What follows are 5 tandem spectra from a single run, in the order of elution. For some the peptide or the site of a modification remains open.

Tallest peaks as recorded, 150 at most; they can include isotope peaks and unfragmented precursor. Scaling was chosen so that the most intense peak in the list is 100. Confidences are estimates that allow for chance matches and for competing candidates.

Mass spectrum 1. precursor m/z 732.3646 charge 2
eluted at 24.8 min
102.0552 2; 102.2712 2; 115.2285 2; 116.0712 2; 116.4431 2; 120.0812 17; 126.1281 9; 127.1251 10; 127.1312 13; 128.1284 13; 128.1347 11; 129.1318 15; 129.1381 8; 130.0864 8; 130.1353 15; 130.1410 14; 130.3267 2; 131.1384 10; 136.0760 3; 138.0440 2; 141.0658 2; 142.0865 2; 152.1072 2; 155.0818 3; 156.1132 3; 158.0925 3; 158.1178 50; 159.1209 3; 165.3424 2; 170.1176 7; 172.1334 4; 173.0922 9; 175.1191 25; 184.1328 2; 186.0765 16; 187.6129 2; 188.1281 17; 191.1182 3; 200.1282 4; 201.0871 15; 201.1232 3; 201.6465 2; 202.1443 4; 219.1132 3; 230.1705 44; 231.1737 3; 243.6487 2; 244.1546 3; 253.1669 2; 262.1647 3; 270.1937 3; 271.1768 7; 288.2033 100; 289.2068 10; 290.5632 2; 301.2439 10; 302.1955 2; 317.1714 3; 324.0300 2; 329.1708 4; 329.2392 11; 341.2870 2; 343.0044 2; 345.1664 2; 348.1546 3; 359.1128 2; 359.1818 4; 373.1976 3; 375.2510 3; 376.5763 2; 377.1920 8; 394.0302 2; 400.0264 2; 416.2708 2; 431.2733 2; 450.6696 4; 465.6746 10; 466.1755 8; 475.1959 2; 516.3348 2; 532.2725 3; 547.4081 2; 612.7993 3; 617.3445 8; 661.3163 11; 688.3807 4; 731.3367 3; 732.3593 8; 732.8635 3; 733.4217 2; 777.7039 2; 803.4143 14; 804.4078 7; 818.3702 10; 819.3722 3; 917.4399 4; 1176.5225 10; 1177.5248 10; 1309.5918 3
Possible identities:
1) [TMT6plex]-VSSNADEEDIR (prob. 99%)
Fragment ions:
immonium E 102.06
tag reporter 126.13
tag reporter 127.13
tag reporter 127.13
tag reporter 128.13
tag reporter 128.13
tag reporter 129.13
tag reporter 129.14
tag reporter 130.14
tag reporter 130.14
tag reporter 131.14
y1-NH3 158.09
y1 175.12
whole tag 230.17
whole tag 13C 231.17
y2-H2O 270.19
y2-NH3 271.18
y2 288.20
y2 13C 289.21
a1 301.24
b1 329.24
b2 416.27
y4 532.27
b4 617.34
y5 661.32
b5 688.38
precursor^2 732.36
precursor^2 13C 732.86
b6 803.41
b9 1176.52
b9 13C 1177.52

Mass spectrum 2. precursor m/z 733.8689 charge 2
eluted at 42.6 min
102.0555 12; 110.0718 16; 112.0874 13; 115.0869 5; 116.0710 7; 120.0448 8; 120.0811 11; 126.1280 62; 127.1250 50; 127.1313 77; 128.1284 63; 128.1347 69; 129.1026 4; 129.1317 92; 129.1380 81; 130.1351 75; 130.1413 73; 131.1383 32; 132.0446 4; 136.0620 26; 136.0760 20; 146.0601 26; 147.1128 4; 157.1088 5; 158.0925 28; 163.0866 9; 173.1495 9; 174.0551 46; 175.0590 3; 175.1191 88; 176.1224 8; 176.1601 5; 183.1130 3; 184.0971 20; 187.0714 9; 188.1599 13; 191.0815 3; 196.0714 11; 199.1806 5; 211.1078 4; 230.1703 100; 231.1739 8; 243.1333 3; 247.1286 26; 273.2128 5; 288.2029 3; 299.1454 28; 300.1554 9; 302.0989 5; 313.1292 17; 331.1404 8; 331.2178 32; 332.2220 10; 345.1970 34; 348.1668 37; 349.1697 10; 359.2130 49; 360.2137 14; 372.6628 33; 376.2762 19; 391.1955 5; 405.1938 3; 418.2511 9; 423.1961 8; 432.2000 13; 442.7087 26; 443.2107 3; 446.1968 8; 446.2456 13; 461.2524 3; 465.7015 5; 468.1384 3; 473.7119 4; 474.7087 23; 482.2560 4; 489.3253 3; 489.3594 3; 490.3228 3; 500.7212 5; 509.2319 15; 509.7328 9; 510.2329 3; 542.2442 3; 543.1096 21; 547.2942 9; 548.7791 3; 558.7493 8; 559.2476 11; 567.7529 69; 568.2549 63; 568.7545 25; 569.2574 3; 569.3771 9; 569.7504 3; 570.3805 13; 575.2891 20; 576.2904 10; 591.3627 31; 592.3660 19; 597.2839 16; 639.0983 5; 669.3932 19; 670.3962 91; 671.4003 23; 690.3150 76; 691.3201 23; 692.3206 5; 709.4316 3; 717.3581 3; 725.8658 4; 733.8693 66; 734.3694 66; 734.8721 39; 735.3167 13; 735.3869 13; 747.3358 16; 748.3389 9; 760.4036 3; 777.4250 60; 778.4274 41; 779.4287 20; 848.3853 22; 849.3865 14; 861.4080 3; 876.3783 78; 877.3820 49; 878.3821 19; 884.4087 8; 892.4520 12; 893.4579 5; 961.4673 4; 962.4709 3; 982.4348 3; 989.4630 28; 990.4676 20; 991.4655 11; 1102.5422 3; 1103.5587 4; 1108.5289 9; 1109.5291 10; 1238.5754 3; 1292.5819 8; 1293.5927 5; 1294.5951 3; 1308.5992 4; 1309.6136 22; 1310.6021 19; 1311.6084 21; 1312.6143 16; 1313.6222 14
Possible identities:
1) [TMT6plex]-ESEDGELLW[Trp->Kynurenin]R (prob. 90%)
Fragment ions:
immonium E 102.06
immonium R-NH3 112.09
tag reporter 126.13
tag reporter 127.13
tag reporter 127.13
tag reporter 128.13
tag reporter 128.13
tag reporter 129.13
tag reporter 129.14
tag reporter 130.14
tag reporter 130.14
tag reporter 131.14
y1-H2O 157.11
y1-NH3 158.09
y1 175.12
y1 13C 176.12
whole tag 230.17
whole tag 13C 231.17
int GEL 300.16
int EDG 302.10
a1 331.22
a1 13C 332.22
y2-NH3 348.17
y2-NH3 13C 349.17
b1 359.21
b1 13C 360.21
a2 418.25
b2 446.25
y3-NH3 461.25
a3 547.29
b3 575.29
b3 13C 576.29
y4 591.36
y4 13C 592.37
b4 690.32
b4 13C 691.32
b4 13C2 692.32
precursor^2 733.87
precursor^2 13C 734.37
precursor^2 13C2 734.87
b5 747.34
b5 13C 748.34
y6-NH3 760.40
y6 777.43
y6 13C 778.43
y6 13C2 779.43
a6 848.39
a6 13C 849.39
b6 876.38
b6 13C 877.38
b6 13C2 878.38
y7 892.45
y7 13C 893.46
a7 961.47
a7 13C 962.47
b7 989.46
b7 13C 990.47
b7 13C2 991.47
b8 1102.54
y9 1108.53
y9 13C 1109.53

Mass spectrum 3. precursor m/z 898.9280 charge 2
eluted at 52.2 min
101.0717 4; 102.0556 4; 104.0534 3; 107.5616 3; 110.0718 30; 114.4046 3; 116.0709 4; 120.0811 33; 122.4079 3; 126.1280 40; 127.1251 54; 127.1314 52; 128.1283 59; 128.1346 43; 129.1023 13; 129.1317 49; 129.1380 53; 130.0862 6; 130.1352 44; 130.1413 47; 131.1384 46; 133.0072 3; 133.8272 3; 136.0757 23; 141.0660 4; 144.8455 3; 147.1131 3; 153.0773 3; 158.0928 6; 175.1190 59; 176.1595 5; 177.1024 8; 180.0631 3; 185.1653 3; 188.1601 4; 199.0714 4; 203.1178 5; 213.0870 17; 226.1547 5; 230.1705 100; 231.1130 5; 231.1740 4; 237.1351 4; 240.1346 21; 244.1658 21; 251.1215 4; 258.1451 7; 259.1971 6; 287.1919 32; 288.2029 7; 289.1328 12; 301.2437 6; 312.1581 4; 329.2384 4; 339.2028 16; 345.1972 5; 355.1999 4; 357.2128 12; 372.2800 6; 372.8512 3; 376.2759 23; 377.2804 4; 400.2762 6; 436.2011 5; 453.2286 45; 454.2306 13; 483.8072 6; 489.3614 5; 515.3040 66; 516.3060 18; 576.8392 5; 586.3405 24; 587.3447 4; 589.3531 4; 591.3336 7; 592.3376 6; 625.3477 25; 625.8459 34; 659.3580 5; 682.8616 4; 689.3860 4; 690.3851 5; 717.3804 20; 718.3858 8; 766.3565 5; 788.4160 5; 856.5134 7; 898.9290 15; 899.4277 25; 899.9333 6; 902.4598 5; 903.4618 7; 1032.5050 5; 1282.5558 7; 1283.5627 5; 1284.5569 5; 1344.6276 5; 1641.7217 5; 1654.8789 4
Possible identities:
1) [TMT6plex]-GLN[Deamidated]AMANETPDFMR (prob. 99%)
Fragment ions:
immonium E 102.06
immonium M 104.05
immonium F 120.08
tag reporter 126.13
tag reporter 127.13
tag reporter 127.13
tag reporter 128.13
tag reporter 128.13
tag reporter 129.13
tag reporter 129.14
tag reporter 130.14
tag reporter 130.14
tag reporter 131.14
y1-NH3 158.09
y1 175.12
whole tag 230.17
whole tag 13C 231.17
a1 259.20
b1 287.19
y2-NH3 289.13
a2 372.28
b2 400.28
y3-NH3 436.20
y3 453.23
y3 13C 454.23
b3 515.30
b3 13C 516.31
b4 586.34
b4 13C 587.34
a5 689.39
b5 717.38
b5 13C 718.39
y6 766.36
b6 788.42
precursor^2 898.93
precursor^2 13C 899.43
precursor^2 13C2 899.93
b7 902.46
y11 1282.56
y11 13C 1283.56
y11 13C2 1284.56
b11 1344.63

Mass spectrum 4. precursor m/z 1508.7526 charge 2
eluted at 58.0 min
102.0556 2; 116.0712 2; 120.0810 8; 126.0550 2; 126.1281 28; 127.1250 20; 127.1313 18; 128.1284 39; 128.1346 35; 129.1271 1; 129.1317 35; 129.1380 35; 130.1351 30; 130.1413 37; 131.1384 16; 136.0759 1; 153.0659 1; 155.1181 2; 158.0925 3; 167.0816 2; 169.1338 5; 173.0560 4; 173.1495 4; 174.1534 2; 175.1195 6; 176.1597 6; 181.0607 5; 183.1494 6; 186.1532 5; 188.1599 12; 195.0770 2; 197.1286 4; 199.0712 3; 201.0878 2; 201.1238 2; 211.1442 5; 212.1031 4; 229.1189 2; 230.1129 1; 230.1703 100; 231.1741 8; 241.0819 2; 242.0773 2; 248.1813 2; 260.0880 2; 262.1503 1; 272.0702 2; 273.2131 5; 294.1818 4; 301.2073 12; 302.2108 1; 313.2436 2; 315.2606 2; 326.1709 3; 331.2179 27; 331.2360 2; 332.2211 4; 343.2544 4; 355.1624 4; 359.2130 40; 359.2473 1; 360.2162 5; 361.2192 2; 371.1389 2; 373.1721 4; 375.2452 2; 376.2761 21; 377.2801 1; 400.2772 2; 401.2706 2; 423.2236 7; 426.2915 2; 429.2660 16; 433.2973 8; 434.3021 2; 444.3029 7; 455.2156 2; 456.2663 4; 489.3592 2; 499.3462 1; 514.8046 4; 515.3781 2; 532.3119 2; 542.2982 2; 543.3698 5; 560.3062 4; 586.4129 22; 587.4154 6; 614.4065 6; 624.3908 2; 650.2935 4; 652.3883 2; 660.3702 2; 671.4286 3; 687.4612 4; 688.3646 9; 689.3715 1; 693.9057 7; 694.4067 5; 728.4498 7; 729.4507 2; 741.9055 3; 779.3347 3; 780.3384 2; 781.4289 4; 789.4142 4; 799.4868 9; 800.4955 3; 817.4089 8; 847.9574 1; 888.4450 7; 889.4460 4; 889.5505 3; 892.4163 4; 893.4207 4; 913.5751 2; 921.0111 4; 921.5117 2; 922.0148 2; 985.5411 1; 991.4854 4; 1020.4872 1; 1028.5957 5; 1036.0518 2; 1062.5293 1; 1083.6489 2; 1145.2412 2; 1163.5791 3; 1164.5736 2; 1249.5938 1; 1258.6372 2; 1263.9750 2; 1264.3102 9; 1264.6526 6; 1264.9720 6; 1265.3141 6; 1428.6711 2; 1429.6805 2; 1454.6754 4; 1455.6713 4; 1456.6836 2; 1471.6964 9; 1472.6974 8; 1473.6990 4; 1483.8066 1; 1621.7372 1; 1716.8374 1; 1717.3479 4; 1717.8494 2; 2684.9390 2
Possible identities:
1) [TMT6plex]-AQMQEAMTQ[Deamidated]EVSDVFSDTTTPIK[TMT6plex] (prob. 60%)
2) [TMT6plex]-AQMQEAMTQEVSDVFSDTTTPIK[TMT6plex] at M+1 (prob. 30%)
Fragment ions for the first candidate:
immonium E 102.06
immonium F 120.08
tag reporter 126.13
tag reporter 127.13
tag reporter 127.13
tag reporter 128.13
tag reporter 128.13
tag reporter 129.13
tag reporter 129.13
tag reporter 129.14
tag reporter 130.14
tag reporter 130.14
tag reporter 131.14
whole tag 230.17
whole tag 13C 231.17
a1 273.21
b1 301.21
b1 13C 302.21
y1-NH3 359.25
y1 376.28
y1 13C 377.28
a2 401.27
b2 429.27
y2 489.36
a3 532.31
b3-H2O 542.30
b3 560.31
y3 586.41
y3 13C 587.42
a4 660.37
y4 687.46
b4 688.36
b4 13C 689.37
a5 789.41
b5 817.41
b6 888.45
b6 13C 889.45
y6 889.55

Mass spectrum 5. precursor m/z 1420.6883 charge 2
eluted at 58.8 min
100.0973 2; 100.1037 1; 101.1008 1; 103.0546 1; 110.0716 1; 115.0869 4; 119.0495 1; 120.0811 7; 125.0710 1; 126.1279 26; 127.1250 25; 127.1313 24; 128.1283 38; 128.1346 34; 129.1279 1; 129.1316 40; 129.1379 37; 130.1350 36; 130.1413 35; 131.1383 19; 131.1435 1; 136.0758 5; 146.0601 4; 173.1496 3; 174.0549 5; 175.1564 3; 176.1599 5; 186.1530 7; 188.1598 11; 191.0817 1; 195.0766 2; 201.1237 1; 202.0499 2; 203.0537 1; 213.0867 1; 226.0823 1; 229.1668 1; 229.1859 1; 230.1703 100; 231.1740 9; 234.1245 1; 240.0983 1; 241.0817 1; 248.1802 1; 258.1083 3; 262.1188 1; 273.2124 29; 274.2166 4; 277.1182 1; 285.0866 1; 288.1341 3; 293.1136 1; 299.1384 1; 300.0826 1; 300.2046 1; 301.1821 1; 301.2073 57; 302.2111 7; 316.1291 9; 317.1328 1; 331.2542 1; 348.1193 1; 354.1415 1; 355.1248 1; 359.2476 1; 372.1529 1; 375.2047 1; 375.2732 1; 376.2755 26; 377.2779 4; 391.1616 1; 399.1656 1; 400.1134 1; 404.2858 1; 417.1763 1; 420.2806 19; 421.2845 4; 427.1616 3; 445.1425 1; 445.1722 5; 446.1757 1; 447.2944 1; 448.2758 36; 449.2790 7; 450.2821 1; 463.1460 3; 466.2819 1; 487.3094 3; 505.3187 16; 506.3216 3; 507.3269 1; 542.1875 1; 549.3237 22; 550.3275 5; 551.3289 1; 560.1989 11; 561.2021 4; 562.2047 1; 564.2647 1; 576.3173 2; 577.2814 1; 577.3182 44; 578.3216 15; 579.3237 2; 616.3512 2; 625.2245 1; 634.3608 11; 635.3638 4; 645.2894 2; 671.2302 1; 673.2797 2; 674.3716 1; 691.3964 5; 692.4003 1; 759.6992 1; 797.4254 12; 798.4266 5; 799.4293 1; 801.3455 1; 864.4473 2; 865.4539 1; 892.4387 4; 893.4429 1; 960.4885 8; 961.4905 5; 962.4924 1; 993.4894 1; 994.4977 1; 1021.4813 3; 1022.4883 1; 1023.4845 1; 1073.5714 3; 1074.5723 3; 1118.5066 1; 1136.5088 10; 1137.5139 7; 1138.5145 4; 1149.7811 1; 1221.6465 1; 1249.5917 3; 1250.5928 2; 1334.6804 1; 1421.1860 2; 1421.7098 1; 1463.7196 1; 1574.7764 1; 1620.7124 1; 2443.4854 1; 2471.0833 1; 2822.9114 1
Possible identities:
1) [TMT6plex]-AFEPW[Dioxidation]EDIQENFLYYEEK[TMT6plex] (prob. 90%)
Fragment ions:
immonium F 120.08
tag reporter 126.13
tag reporter 127.13
tag reporter 127.13
tag reporter 128.13
tag reporter 128.13
tag reporter 129.13
tag reporter 129.13
tag reporter 129.14
tag reporter 130.14
tag reporter 130.14
tag reporter 131.14
tag reporter 131.14
immonium Y 136.08
whole tag 230.17
whole tag 13C 231.17
int NF-CO 234.12
int QE-H2O 240.10
int QE 258.11
int NF 262.12
a1 273.21
a1 13C 274.22
int FE 277.12
int PW[Dioxidation]-CO 288.13
int YE 293.11
b1 301.21
b1 13C 302.21
int PW[Dioxidation] 316.13
int PW[Dioxidation] 13C 317.13
int W[Dioxidation]E 348.12
int QEN-H2O 354.14
y1-NH3 359.25
int QEN 372.15
int NFL 375.20
y1 376.28
y1 13C 377.28
int ENF 391.16
a2 420.28
a2 13C 421.28
int EPW[Dioxidation]-H2O 427.16
int EPW[Dioxidation] 445.17
int EPW[Dioxidation] 13C 446.18
b2 448.28
b2 13C 449.28
b2 13C2 450.28
int W[Dioxidation]ED 463.15
y2-H2O 487.31
y2 505.32
y2 13C 506.32
y2 13C2 507.33
a3 549.32
a3 13C 550.33
a3 13C2 551.33
int PW[Dioxidation]ED 560.20
int PW[Dioxidation]ED 13C 561.20
int PW[Dioxidation]ED 13C2 562.20
b3 577.32
b3 13C 578.32
b3 13C2 579.32
y3-H2O 616.35
y3 634.36
y3 13C 635.36
int PW[Dioxidation]EDI 673.28
b4 674.37
y4 797.43
y4 13C 798.43
y4 13C2 799.43
int PW[Dioxidation]EDIQ 801.35
a5 864.45
a5 13C 865.45
b5 892.44
b5 13C 893.44
y5 960.49
y5 13C 961.49
y5 13C2 962.49
a6 993.49
a6 13C 994.50
b6 1021.48
b6 13C 1022.49
b6 13C2 1023.48
y6 1073.57
y6 13C 1074.57
b7-H2O 1118.51
b7 1136.51
b7 13C 1137.51
b7 13C2 1138.51
b8 1249.59
b8 13C 1250.59
y8 1334.68
y9 1463.72

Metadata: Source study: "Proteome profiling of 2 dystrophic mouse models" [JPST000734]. This one is from Mus musculus. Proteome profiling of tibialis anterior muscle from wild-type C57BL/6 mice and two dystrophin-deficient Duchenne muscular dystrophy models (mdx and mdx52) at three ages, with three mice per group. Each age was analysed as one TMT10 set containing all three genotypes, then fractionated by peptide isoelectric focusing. Sample details: strain: C57BL/6 background; material: tibialis anterior muscle; health: mixed: healthy and Duchenne muscular dystrophy models; multiplexed genotypes: wild type, mdx, mdx52 (3 mice each); fraction: IEF fraction 13. Proteolysis was carried out with trypsin. Recorded with HCD fragmentation (instrument: Q Exactive).